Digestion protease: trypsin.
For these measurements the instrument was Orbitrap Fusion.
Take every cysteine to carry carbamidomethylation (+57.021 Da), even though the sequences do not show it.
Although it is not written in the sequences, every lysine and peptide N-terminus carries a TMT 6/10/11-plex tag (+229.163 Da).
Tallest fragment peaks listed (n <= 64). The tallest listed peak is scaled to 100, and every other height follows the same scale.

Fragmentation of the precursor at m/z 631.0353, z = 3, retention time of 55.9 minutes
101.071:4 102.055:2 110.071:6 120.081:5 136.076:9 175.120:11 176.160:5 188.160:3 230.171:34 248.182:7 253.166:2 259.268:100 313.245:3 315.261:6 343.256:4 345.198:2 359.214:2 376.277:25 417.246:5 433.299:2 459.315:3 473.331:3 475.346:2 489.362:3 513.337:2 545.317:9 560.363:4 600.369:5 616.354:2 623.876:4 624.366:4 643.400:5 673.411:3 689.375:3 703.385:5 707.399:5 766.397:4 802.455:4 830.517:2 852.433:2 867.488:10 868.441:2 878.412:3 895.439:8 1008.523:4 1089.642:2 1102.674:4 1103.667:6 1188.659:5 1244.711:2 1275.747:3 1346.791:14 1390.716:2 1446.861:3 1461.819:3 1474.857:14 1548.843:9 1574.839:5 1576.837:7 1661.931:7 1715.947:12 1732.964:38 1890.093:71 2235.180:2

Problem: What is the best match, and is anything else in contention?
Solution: LSDASVSKVEIER
Assignment confidence: very high, 99%
Could also be: none

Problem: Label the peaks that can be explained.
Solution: E immonium at 102.055 | y1 at 175.120 | whole tag at 230.171 | a1 at 315.261 | b1 at 343.256 | y3 at 417.246 | b3 at 545.317 | b4 at 616.354 | b8²⁺ at 623.876 | b9²⁺ at 673.411 | b5 at 703.385 | b6 at 802.455 | y7 at 1089.642 | y9 at 1275.747 | y10 at 1346.791 | a10 at 1446.861 | y11 at 1461.819 | b10 at 1474.857 | y12 at 1548.843